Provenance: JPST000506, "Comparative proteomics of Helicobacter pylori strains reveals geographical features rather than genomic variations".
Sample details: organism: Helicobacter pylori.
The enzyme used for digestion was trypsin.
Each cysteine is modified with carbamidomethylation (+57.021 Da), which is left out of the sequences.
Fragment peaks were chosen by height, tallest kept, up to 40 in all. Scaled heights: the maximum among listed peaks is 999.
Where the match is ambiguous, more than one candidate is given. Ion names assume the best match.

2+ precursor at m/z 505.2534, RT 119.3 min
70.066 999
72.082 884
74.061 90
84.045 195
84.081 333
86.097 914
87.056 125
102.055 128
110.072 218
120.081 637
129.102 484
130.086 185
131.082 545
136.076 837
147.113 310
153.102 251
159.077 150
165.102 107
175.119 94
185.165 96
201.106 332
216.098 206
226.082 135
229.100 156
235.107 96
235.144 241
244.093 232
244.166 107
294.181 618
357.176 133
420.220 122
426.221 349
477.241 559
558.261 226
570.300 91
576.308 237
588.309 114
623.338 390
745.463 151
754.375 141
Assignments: 147.11 [y1] | 294.18 [y2] | 623.34 [y5] | 754.38 [y6] | 426.22 [y7^2] | 159.08 [b2] | 129.10 [y1-18] | 130.09 [y1-17] | 131.08 [a2] | 201.11 [int(PM-28)] | 229.10 [int(PM)] | 558.26 [int(PMTLD)] | 70.07 [imm(P)] | 74.06 [imm(T)] | 84.08 [imm(K-17)] | 86.10 [imm(L/I)] | 120.08 [imm(F)]
Best hit: SAPMTLDFK
Estimated confidence: confident
Other possibilities: n/a
Elemental formula: C45H72N10O14S
Calculated mass: 1008.4950 Da
Error: -2.7 ppm
Explained intensity: 56%
Backbone bonds with an ion: 5 of 8
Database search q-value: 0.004
Precursor neutral mass: 1008.492 Da